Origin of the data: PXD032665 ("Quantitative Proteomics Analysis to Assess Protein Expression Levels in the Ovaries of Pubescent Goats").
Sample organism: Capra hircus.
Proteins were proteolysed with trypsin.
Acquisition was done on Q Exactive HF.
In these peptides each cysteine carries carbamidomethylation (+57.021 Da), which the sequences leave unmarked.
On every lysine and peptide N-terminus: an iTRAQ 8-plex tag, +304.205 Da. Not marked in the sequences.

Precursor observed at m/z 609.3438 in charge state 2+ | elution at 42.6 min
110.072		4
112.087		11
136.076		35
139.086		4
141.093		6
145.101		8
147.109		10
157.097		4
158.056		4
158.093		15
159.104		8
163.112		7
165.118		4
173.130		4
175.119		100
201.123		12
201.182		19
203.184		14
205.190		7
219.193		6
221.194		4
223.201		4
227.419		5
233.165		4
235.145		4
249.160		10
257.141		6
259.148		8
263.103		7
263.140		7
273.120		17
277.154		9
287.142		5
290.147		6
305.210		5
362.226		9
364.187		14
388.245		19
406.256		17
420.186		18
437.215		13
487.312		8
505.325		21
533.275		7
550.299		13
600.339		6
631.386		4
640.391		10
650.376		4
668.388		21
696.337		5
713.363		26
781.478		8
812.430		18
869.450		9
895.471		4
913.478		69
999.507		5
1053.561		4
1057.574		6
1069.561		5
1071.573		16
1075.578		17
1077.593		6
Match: TVYLFDR
Probability: 99%
Calculated monoisotopic mass: 1216.6759 Da
Precursor error: -2.3 ppm
Explained intensity: 53%
Cleavages seen: 6 of 6
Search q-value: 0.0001
Measured neutral mass: 1216.673 Da
Residues the ladder does not order: none
Fragment assignments:
110.072		4 (none)
112.087		11 (Imm-R-NH3)
136.076		35 (Imm-Y)
139.086		4 (none)
141.093		6 (none)
145.101		8 (none)
147.109		10 (none)
157.097		4 (none)
158.056		4 (none)
158.093		15 (y1-NH3)
159.104		8 (none)
163.112		7 (none)
165.118		4 (none)
173.130		4 (none)
175.119		100 (y1)
201.123		12 (none)
201.182		19 (none)
203.184		14 (none)
205.190		7 (none)
219.193		6 (none)
221.194		4 (none)
223.201		4 (none)
227.419		5 (none)
233.165		4 (none)
235.145		4 (int(VY-CO))
249.160		10 (int(YL-CO))
257.141		6 (none)
259.148		8 (none)
263.103		7 (int(FD))
263.140		7 (int(VY))
273.120		17 (y2-NH3)
277.154		9 (int(YL))
287.142		5 (none)
290.147		6 (y2)
305.210		5 (none)
362.226		9 (none)
364.187		14 (none)
388.245		19 (none)
406.256		17 (b1)
420.186		18 (y3-NH3)
437.215		13 (y3)
487.312		8 (none)
505.325		21 (b2)
533.275		7 (y4-NH3)
550.299		13 (y4)
600.339		6 (precursor-H2O++)
631.386		4 (none)
640.391		10 (a3)
650.376		4 (b3-H2O)
668.388		21 (b3)
696.337		5 (y5-NH3)
713.363		26 (y5)
781.478		8 (b4)
812.430		18 (y6)
869.450		9 (none)
895.471		4 (none)
913.478		69 (none)
999.507		5 (none)
1053.561		4 (none)
1057.574		6 (none)
1069.561		5 (none)
1071.573		16 (none)
1075.578		17 (none)
1077.593		6 (none)